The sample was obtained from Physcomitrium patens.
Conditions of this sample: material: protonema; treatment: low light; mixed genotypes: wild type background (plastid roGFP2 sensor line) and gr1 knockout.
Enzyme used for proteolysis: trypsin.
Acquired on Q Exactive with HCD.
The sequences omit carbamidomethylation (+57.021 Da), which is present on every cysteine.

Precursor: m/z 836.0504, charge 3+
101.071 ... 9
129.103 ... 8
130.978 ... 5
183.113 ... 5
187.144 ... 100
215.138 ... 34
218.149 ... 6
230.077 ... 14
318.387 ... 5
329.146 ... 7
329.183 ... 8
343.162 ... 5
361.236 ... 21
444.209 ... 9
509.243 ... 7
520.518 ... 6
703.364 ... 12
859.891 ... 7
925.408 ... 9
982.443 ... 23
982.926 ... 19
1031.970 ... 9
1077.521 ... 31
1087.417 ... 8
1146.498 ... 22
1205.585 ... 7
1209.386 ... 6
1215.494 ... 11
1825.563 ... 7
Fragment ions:
101.071 imm(Q)
129.103 y1-H2O
187.144 a2
215.138 b2
218.149 y2
230.077 ND internal
329.146 NDV internal
329.183 b3
343.162 LND internal
444.209 b4
703.364 y7
859.891 y15++
925.408 y16++
982.443 y17++
1031.970 y18++
1077.521 y10
1146.498 y20++
1205.585 y11
Hits:
1. TLNDVNMNDFHQPNYPETSAAK, probability 0.90
Modifications: none | Formula: C107H160N30O38S | Monoisotopic mass: 2505.1231 Da | Intensity explained: 76% | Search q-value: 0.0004 | Observed mass: 2505.129 Da | Order not fixed by the main ion series: T1-L2, N8-H11, P13-Y15, P16-A20, A21-K22